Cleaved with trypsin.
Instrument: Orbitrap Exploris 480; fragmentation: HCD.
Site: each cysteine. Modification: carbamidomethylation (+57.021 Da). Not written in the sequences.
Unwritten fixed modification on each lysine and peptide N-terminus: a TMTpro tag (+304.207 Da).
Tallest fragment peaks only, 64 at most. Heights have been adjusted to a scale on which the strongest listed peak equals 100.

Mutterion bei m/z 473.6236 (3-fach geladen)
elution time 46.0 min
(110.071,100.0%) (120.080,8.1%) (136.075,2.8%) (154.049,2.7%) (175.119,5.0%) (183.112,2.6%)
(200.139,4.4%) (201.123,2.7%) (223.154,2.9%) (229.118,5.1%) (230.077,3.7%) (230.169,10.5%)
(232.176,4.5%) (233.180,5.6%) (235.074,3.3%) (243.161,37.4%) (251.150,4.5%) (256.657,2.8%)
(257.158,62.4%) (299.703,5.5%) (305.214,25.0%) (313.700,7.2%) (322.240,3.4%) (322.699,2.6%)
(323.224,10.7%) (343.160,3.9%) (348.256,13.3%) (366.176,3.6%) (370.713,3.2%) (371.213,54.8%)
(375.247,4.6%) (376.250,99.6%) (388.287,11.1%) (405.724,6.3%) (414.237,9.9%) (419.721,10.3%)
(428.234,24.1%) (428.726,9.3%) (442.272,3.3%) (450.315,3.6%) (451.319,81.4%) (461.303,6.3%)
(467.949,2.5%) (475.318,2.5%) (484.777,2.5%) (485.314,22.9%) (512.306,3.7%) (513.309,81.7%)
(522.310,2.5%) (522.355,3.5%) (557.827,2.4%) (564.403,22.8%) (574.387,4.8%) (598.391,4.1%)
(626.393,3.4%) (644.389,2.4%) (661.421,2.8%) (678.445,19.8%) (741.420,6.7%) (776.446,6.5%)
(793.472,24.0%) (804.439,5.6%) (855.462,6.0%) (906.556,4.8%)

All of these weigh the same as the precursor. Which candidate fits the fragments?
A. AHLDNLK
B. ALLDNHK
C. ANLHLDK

A fits best. Matched b and y ions: 16 for A, 4 for B and 4 for C.

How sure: almost certain
Annotated peaks: 451.32 -> y1; 564.40 -> y2; 678.45 -> y3; 793.47 -> y4; 906.56 -> y5; 522.31 -> y6++; 376.25 -> b1; 513.31 -> b2; 257.16 -> b2++; 626.39 -> b3; 313.70 -> b3++; 741.42 -> b4; 371.21 -> b4++; 855.46 -> b5; 428.23 -> b5++; 484.78 -> b6++; 661.42 -> y3-NH3; 776.45 -> y4-NH3; 419.72 -> b5-NH3++; 348.26 -> a1; 485.31 -> a2; 467.95 -> prec-NH3+++; 201.12 -> internal LD-CO; 223.15 -> internal HL-CO; 229.12 -> internal LD; 230.08 -> internal DN; 251.15 -> internal HL; 343.16 -> internal LDN; 366.18 -> internal HLD; 110.07 -> immonium H; 305.21 -> whole tag